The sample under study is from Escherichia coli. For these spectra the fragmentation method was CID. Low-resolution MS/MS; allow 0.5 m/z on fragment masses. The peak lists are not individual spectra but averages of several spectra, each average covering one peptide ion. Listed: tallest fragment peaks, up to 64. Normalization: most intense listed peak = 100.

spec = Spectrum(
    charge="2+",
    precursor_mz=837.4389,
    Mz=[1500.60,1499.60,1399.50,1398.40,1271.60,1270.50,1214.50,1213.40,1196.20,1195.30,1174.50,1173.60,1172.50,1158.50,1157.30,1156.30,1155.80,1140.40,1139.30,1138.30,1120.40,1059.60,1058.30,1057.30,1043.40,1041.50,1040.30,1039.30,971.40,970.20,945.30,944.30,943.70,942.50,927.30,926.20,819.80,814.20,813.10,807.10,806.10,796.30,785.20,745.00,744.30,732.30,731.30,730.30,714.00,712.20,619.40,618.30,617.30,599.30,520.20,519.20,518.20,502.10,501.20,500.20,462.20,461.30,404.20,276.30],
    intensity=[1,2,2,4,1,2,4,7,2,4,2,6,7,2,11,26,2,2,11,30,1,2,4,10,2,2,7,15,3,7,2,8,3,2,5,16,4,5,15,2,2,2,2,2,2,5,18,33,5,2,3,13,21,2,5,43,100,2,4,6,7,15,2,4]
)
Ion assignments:
  276.30 y2
  404.20 y3
  461.30 y4
  518.20 y5
  730.30 y7
  942.50 y9
  1172.50 y11
  944.30 b9
  1156.30 b11
  1213.40 b12
  1270.50 b13
  1398.40 b14
  1499.60 b15
  500.20 y5-H2O
  714.00 b7-H2O
  813.10 b8-H2O
  926.20 b9-H2O
  1138.30 b11-H2O
  617.30 y6 or b6
  1039.30 b10-H2O or y10-H2O
  1057.30 b10 or y10
  519.20 y5 isotope
  731.30 y7 isotope
  814.20 b8-H2O isotope
  927.30 b9-H2O isotope
  945.30 b9 isotope
  1139.30 b11-H2O isotope
  1157.30 b11 isotope
  1173.60 y11 isotope
  1214.50 b12 isotope
  1271.60 b13 isotope
  1399.50 b14 isotope
  1500.60 b15 isotope
Best match: SVSDIDDVILVGGQTR
Confidence: very strong
Elemental formula: C70H120N20O27
Share of listed intensity explained: 81%
Bond coverage: 8 of 15
Protein match: Chaperone protein DnaK (dnaK, P0A6Y8)
Position in protein: 330-345
Taxon: Escherichia coli
Stretches of unproven order: S1-I5, V8-I9, L10-V11